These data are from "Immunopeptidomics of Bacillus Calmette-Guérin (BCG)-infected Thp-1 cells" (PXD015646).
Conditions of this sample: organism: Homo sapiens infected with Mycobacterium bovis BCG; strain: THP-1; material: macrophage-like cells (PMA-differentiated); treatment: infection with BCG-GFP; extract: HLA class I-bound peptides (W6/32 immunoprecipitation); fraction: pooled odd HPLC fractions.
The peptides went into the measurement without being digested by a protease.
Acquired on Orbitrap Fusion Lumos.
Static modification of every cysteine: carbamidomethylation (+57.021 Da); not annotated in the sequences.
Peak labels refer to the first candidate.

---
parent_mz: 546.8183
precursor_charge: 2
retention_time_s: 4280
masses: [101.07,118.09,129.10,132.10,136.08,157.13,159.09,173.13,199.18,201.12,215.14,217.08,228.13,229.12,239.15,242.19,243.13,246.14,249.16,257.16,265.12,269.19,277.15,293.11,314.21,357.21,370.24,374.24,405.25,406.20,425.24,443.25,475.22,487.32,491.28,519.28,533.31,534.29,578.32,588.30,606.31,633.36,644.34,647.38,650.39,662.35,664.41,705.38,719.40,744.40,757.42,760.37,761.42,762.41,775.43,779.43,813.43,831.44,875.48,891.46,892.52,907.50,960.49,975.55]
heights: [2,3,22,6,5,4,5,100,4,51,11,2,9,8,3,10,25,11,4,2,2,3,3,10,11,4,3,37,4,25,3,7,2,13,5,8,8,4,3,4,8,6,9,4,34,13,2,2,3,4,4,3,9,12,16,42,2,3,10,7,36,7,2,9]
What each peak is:
a2	173.13
b2	201.12
y6	779.43
y3	374.24
y7	892.52
y5	650.39
int. IEY	406.20
int. IE	243.13
y4	487.32
y6-NH3	762.41
b3	314.21
int. IE-CO	215.14
y2	246.14
y7-NH3	875.48
int. IK	242.19
int. EY	293.11
b8	975.55
y6-H2O	761.42
y2-H2O	228.13
int. YIKQ	533.31
int. LIEY	519.28
y2-NH3	229.12
b5	606.31
b4	443.25
y5-NH3	633.36
imm. Y	136.08
b5-H2O	588.30
int. YIK	405.25
int. YI-CO	249.16
y3-NH3	357.21
int. EYIK	534.29
y1	118.09
b4-H2O	425.24
b6	719.40
int. IKQ	370.24
a5	578.32
int. YI	277.15
int. EY-CO	265.12
int. KQ	257.16
imm. Q	101.07
ID: SLIEYIKQV, 0.99
Mods: none | Theoretical neutral mass: 1091.6227 Da | Error: -0.6 ppm | Share of listed intensity explained: 80% | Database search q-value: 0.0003 | From protein: Carboxypeptidase M (CPM, P14384) | Position in protein: 303-311